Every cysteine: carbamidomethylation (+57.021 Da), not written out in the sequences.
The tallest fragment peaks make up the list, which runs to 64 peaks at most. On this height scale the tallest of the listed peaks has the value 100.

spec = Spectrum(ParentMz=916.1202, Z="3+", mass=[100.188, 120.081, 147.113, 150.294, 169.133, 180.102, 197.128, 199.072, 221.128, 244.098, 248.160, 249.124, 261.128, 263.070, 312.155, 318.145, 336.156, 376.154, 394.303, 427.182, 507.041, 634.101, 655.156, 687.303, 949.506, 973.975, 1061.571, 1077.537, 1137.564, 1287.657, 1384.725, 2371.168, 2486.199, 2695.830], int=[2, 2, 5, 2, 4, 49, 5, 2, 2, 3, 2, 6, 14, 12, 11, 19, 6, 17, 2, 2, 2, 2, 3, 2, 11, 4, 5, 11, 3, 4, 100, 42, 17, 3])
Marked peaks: y1 +K at 147.113; y2 +T at 248.160; y9 at 1061.571; y17++ at 973.975; y20++ +DVI at 1137.564; y21 +P at 2371.168; y22 +D at 2486.199; b2 +IM(+15.99) at 261.128; b3 +D at 376.154; b6 +PDV at 687.303; b2-CH4SO at 197.128; b3-CH4SO at 312.155; internal DPDV at 427.182
Likeliest peptide: IM(+15.99)DPDVISVDHYNVAQDVVQMLTK
Est. probability: 90%
Competing matches: none found
PTMs: oxidation on M2
Formula: C119H192N30O40S2
Calculated mass: 2745.3354 Da
Explained intensity: 35%
Cleavages seen: 8 of 23
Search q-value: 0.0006
Protein match: ATP synthase subunit beta, mitochondrial (Tb427.03.1380, Q9GPE9)
Organism: Trypanosoma brucei
Neutral mass: 2745.339 Da
Order taken from the database: I1-M2, D5-V6, S8-A15, Q16-L22

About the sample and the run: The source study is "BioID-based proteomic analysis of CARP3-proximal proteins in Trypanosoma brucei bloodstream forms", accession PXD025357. Taxonomy: Trypanosoma brucei. Experimental condition: material: cells; time: bloodstream form. The digest was prepared with trypsin. The mass spectrometer used for acquisition was Q Exactive. Peaks come from MaxQuant's processed lists, in which most multiply charged fragments are given as 1+.